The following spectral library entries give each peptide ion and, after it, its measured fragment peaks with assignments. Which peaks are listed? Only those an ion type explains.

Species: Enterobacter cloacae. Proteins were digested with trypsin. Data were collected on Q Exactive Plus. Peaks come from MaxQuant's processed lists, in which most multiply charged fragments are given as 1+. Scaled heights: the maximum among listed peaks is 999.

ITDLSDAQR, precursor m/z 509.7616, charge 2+
74.061 47 T immonium
84.045 56 Q-NH3 immonium
86.097 999 L/I immonium
175.120 182 y1
187.145 319 a2
197.129 39 b2-H2O
201.124 93 LS internal
215.140 161 b2
217.082 50 TD internal
312.156 101 b3-H2O
330.167 131 b3
374.216 196 y3
489.244 82 y4
576.276 344 y5
689.360 276 y6
804.387 686 y7
905.435 465 y8
Est. probability: 99%